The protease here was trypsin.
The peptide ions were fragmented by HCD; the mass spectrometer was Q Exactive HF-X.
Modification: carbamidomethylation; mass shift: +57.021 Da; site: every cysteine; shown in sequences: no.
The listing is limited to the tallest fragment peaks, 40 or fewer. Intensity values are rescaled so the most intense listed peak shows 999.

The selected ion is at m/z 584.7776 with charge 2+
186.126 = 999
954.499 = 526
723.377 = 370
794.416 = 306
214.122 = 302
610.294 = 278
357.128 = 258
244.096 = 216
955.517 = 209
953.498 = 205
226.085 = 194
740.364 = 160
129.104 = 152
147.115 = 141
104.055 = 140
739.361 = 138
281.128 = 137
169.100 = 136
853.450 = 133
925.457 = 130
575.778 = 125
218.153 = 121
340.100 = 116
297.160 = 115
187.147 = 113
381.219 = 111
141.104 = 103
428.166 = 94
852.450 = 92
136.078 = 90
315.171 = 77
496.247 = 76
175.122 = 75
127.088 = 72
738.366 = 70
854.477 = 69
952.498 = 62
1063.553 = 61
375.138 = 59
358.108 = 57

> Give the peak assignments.
147.115  y1
218.153  y2
381.219  y3
496.247  y4
610.294  y5
723.377  y6
794.416  y7
925.457  y8
244.096  b2
375.138  b3
129.104  y1-H2O
226.085  b2-H2O
357.128  b3-H2O
358.108  b3-NH3
428.166  b4-H2O
575.778  parent-H2O++
104.055  immonium M
136.078  immonium Y

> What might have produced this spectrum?
ENMALNDYAK (99%)

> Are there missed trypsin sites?
No site was missed.

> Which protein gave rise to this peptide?
Ribosomal protein L11 methyltransferase (prmA, A0AAW9JRU0, Carnobacterium maltaromaticum), residues 216 to 225.

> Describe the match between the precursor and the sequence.
Since the calculated m/z is 584.7688, the error works out to +15.1 ppm.

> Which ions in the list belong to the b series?
b2 and b3.